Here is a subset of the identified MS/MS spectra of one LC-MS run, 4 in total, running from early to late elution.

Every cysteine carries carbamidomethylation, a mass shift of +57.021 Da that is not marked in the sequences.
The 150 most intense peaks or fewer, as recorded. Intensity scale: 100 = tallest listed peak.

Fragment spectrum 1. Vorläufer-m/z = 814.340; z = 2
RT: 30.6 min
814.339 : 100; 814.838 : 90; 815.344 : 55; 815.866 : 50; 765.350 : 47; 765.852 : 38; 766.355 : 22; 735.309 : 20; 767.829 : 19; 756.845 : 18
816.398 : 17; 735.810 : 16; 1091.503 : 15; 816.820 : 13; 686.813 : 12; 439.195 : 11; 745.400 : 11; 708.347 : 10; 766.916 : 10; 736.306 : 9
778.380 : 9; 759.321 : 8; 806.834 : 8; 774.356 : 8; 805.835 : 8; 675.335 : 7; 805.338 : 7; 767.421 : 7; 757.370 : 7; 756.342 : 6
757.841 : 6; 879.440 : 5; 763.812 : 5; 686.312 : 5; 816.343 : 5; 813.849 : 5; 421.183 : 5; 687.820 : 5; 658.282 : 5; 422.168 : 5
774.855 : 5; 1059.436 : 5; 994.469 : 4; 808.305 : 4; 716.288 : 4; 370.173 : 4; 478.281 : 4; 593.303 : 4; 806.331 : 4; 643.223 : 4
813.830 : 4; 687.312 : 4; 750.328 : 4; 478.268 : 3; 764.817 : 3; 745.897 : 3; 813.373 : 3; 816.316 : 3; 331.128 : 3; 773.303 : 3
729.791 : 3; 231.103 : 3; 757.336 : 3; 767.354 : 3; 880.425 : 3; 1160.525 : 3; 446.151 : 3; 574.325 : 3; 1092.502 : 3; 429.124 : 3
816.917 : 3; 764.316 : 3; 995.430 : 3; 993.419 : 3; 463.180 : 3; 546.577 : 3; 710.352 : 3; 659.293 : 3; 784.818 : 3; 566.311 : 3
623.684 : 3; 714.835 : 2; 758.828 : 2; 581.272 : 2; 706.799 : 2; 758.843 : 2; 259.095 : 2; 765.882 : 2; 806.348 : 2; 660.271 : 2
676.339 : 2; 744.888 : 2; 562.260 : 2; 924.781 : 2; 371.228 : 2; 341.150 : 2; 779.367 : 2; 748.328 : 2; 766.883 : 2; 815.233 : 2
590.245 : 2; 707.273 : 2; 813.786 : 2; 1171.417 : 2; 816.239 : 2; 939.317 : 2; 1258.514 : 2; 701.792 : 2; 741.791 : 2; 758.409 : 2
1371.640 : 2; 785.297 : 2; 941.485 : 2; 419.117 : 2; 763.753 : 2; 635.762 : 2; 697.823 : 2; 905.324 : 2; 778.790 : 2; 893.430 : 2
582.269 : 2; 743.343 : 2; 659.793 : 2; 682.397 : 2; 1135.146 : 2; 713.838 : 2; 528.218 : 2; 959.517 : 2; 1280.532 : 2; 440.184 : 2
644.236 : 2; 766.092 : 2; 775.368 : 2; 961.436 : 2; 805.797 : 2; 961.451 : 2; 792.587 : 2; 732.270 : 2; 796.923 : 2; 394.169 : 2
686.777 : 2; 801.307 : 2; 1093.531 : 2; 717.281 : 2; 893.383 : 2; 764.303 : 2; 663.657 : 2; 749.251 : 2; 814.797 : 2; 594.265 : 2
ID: TGPNS(+79.97)PDTANDGFVR - 99%
Identified fragments: 370.173 -> b4, 439.195 -> b5-H3PO4, 478.281 -> y4, 593.303 -> y5, 686.312 -> y13-H3PO4++, 686.777 -> y12++, 714.835 -> y14-H3PO4++, 735.309 -> y13++, 735.810 -> y13++ isotope, 736.306 -> y13++ 2nd isotope, 749.251 -> b7, 763.812 -> y14++, 764.316 -> y14++ isotope, 764.817 -> y14++ 2nd isotope, 765.350 -> parent-H3PO4++, 765.852 -> parent-H3PO4++ isotope, 766.355 -> parent-H3PO4++ 2nd isotope, 778.380 -> y7, 805.338 -> parent-H2O++, 805.835 -> parent-H2O++ isotope, 806.331 -> parent-H2O++ 2nd isotope, 814.339 -> parent++, 814.838 -> parent++ isotope, 815.344 -> parent++ 2nd isotope, 879.440 -> y8, 994.469 -> y9, 1091.503 -> y10, 1092.502 -> y10 isotope, 1160.525 -> y11-H3PO4, 1258.514 -> y11, 1371.640 -> y13-H3PO4

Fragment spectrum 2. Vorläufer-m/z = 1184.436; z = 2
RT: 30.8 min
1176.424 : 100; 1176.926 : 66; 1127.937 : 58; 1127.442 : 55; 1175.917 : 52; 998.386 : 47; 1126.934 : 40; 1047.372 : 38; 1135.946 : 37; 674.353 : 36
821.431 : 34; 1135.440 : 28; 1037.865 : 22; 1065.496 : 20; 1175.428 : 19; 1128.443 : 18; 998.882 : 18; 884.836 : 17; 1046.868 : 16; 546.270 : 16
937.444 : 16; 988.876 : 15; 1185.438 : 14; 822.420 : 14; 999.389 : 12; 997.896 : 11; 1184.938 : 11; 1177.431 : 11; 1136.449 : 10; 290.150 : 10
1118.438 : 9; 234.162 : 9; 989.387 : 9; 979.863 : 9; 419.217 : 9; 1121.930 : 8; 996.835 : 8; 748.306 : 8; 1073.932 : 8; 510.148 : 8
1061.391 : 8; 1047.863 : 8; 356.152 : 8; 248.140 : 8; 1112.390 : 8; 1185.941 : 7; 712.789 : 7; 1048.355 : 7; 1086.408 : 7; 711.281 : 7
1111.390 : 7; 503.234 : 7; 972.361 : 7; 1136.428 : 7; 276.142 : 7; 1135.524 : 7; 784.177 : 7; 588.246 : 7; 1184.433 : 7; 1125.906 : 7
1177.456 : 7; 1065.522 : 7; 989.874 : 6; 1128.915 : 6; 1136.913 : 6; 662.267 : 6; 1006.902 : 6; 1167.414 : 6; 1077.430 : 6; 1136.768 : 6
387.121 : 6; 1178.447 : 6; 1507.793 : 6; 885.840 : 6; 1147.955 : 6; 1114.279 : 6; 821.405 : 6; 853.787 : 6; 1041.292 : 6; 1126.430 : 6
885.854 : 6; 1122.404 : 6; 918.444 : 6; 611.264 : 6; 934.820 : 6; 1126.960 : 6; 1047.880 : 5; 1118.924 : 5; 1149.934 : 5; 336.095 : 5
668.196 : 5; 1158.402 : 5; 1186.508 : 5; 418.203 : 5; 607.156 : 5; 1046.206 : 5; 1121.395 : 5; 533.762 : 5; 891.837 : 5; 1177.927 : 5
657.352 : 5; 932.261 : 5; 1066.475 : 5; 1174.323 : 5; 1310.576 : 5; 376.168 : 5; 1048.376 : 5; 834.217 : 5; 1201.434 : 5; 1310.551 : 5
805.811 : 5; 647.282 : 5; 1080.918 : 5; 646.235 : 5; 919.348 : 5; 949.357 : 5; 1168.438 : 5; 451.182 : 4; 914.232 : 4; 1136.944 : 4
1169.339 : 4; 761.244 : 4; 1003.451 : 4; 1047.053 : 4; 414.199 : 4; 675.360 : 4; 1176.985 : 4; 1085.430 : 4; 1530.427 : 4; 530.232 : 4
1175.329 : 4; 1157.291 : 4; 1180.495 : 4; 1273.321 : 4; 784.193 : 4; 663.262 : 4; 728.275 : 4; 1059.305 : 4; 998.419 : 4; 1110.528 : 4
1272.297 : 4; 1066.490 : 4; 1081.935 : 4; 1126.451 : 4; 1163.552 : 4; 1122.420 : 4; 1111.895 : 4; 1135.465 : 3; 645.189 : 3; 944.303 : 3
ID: QFPECDS(+79.97)DEDEDFKQQDR - 99%
Identified fragments: 248.140 -> a2, 290.150 -> y2, 418.203 -> y3, 546.270 -> y4, 662.267 -> b5, 674.353 -> y5, 675.360 -> y5 isotope, 712.789 -> y11++, 821.431 -> y6, 884.836 -> y14-H3PO4++, 918.444 -> y7-H2O, 944.303 -> b7, 949.357 -> y15-H3PO4++, 997.896 -> y16-H3PO4++, 1037.865 -> y16-H2O++, 1041.292 -> b8-H2O, 1046.868 -> y16++, 1047.372 -> y16++ isotope, 1047.880 -> y16++ 2nd isotope, 1048.376 -> y16++ 3rd isotope, 1059.305 -> b8, 1065.496 -> y8, 1066.490 -> y8 isotope, 1111.390 -> y17-H2O++, 1111.895 -> y17-H2O++ isotope, 1112.390 -> y17-H2O++ 2nd isotope, 1135.440 -> parent-H3PO4++, 1135.946 -> parent-H3PO4++ isotope, 1136.449 -> parent-H3PO4++ 2nd isotope, 1136.944 -> parent-H3PO4++ 3rd isotope, 1175.428 -> parent-H2O++, 1175.917 -> parent-NH3++, 1176.424 -> parent-NH3++ isotope, 1176.926 -> parent-NH3++ 2nd isotope, 1177.431 -> parent-NH3++ 3rd isotope, 1184.433 -> parent++, 1184.938 -> parent++ isotope, 1185.438 -> parent++ 2nd isotope, 1185.941 -> parent++ 3rd isotope, 1530.427 -> b12-NH3

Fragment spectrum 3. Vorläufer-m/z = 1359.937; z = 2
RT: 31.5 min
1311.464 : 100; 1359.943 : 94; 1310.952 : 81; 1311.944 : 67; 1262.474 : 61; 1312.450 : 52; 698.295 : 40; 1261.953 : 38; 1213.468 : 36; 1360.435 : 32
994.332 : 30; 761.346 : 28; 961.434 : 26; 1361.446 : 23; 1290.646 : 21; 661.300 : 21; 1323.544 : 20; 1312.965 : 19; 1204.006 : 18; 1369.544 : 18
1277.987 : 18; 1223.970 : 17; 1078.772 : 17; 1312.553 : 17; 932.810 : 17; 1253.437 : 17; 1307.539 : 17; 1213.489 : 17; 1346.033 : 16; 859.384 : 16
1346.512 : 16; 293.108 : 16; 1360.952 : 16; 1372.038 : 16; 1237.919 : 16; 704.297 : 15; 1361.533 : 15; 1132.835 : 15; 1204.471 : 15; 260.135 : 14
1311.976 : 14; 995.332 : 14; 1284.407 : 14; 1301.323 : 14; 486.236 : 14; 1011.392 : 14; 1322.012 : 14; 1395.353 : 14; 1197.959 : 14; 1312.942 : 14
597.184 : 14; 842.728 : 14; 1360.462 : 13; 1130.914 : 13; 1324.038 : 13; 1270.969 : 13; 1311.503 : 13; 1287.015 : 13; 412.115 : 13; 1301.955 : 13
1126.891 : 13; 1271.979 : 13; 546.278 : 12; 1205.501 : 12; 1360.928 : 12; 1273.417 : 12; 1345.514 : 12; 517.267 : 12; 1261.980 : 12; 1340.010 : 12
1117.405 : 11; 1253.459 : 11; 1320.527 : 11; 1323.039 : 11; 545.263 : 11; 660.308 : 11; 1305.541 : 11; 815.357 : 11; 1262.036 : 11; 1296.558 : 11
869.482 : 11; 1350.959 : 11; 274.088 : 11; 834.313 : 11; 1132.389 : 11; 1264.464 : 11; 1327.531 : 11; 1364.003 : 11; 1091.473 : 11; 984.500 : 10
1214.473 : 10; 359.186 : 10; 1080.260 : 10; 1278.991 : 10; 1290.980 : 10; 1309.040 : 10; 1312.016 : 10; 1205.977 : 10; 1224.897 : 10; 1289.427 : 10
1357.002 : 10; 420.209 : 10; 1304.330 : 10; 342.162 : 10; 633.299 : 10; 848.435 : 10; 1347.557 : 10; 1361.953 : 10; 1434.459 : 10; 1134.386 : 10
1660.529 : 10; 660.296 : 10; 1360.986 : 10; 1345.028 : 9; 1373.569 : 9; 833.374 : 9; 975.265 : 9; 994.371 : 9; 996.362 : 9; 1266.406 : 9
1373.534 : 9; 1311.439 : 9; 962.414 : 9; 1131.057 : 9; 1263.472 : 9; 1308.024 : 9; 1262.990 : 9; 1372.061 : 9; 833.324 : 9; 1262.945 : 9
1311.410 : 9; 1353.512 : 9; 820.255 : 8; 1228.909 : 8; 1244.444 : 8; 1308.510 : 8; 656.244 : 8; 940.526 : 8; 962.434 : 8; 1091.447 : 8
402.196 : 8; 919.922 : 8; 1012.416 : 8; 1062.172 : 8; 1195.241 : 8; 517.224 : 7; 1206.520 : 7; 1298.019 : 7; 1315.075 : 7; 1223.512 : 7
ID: KETWDTAEEDS(+79.97)GT(+79.97)DS(+79.97)EYDESGK - 90%
Identified fragments: 342.162 -> b3-NH3, 359.186 -> b3, 402.196 -> y4-H2O, 420.209 -> y4, 517.224 -> y5-H2O, 545.263 -> b4, 660.296 -> b5, 698.295 -> y6, 761.346 -> b6, 815.357 -> b7-NH3, 961.434 -> b8, 962.434 -> b8 isotope, 994.332 -> y8, 995.332 -> y8 isotope, 1011.392 -> y9-H3PO4, 1205.501 -> b10, 1237.919 -> b21-H3PO4++, 1310.952 -> parent-H3PO4++, 1311.464 -> parent-H3PO4++ isotope, 1311.976 -> parent-H3PO4++ 2nd isotope, 1350.959 -> parent-H2O++, 1359.943 -> parent++, 1360.435 -> parent++ isotope, 1360.928 -> parent++ 2nd isotope

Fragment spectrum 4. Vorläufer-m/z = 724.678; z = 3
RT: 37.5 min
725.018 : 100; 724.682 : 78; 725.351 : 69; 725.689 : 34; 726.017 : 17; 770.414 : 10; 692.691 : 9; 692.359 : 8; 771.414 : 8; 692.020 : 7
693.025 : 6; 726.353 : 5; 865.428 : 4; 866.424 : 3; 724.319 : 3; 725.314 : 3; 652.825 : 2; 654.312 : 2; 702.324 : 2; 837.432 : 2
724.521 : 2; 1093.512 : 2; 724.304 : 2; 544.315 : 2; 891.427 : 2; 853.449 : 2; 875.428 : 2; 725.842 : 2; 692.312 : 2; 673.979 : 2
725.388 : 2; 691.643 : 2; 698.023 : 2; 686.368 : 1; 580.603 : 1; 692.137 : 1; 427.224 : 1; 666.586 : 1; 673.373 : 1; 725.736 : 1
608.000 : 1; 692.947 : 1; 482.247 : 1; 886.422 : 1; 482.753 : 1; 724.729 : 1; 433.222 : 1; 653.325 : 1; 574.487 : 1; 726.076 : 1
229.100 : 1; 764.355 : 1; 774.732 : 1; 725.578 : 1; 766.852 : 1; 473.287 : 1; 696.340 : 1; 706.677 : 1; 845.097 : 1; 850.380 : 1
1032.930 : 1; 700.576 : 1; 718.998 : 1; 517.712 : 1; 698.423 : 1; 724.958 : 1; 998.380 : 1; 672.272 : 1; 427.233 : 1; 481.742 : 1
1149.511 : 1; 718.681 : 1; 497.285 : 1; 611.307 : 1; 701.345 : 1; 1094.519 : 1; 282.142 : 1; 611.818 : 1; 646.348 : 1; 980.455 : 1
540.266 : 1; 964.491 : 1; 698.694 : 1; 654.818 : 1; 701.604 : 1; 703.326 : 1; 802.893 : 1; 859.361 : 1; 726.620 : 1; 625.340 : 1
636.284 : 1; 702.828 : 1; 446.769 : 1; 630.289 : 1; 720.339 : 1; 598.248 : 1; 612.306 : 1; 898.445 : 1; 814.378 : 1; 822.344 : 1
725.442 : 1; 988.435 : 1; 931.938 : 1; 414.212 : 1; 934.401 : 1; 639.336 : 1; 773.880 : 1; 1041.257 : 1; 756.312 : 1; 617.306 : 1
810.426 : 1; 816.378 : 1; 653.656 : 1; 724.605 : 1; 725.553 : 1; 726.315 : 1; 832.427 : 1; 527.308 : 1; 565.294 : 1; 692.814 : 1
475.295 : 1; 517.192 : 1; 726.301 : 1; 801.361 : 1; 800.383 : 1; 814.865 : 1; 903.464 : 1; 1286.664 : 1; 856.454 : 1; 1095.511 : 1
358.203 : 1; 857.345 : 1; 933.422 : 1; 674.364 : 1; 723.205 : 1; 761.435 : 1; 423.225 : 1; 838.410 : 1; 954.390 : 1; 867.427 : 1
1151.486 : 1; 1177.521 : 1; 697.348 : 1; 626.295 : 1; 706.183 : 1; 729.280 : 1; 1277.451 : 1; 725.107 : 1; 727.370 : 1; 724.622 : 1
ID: GRPWEAPAPMKT(+79.97)PEAGLAGR - 99%
Identified fragments: 427.233 -> y9-H3PO4++, 433.222 -> b8++, 473.287 -> y5, 481.742 -> b9++, 482.247 -> b9++ isotope, 482.753 -> b9++ 2nd isotope, 540.266 -> y10++, 544.315 -> y6, 611.307 -> b11++, 626.295 -> b5, 652.825 -> b12-H3PO4++, 653.325 -> b12-H3PO4++ isotope, 654.312 -> y12++, 654.818 -> y12++ isotope, 673.373 -> y7, 692.020 -> parent-H3PO4+++, 692.359 -> parent-H3PO4+++ isotope, 692.691 -> parent-H3PO4+++ 2nd isotope, 693.025 -> parent-H3PO4+++ 3rd isotope, 701.345 -> b13-H3PO4++, 718.681 -> parent-H2O+++, 718.998 -> parent-NH3+++, 724.682 -> parent+++, 725.018 -> parent+++ isotope, 725.351 -> parent+++ 2nd isotope, 770.414 -> y8, 771.414 -> y8 isotope, 773.880 -> y15++, 814.865 -> b14++, 837.432 -> a8, 838.410 -> y16++, 850.380 -> b15++, 853.449 -> y9-H3PO4, 865.428 -> b8, 866.424 -> b8 isotope, 867.427 -> b8 2nd isotope, 933.422 -> y9-H2O, 934.401 -> y9-NH3, 1093.512 -> b10, 1094.519 -> b10 isotope

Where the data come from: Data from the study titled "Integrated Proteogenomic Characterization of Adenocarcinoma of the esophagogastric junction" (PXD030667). Organism(s): Homo sapiens. Peptides were produced with trypsin as the protease. The instrument was autoflex.